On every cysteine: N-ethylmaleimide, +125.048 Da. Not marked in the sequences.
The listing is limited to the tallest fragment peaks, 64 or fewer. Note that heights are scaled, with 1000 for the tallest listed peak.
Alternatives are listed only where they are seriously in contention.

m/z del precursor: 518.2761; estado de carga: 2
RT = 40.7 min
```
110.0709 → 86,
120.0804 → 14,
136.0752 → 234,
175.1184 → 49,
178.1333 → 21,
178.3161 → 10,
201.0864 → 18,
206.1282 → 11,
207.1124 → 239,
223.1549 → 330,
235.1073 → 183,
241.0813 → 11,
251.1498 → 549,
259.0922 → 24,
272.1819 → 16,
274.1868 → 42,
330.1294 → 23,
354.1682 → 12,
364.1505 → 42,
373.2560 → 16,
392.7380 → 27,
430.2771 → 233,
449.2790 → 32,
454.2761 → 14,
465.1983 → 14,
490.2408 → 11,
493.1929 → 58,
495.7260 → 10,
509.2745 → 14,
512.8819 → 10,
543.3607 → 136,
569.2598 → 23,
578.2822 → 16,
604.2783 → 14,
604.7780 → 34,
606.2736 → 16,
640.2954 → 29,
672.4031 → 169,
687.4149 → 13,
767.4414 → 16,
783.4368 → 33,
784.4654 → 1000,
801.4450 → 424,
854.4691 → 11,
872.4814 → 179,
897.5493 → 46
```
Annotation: 136.0752 (imm. Y), 175.1184 (y1), 201.0864 (int. AE), 207.1124 (a2), 235.1073 (b2), 241.0813 (int. EE-H2O), 259.0922 (int. EE), 272.1819 (y5^2), 274.1868 (y2), 330.1294 (int. AEE), 364.1505 (b3), 373.2560 (y3), 430.2771 (y4), 465.1983 (a4), 493.1929 (b4), 509.2745 (precursor-H2O^2), 543.3607 (y5), 578.2822 (a5), 606.2736 (b5), 672.4031 (y6), 783.4368 (y7-H2O), 801.4450 (y7), 854.4691 (y8-H2O), 872.4814 (y8)
Proposed peptide: YAEEIGVVR [high]
Modifications: none | Mass error: -1.9 ppm | Intensity explained: 49% | Bonds covered: 8 of 8 | Residues whose order the peaks leave open: none

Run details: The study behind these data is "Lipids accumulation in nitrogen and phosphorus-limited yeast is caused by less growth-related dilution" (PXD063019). The study covers Yarrowia lipolytica and Rhodotorula toruloides. Sample conditions: strain: IFO0880; material: cells; method: label-free data-dependent acquisition, Orbitrap Fusion Lumos. The protease used was trypsin. Fragment ions were generated by HCD.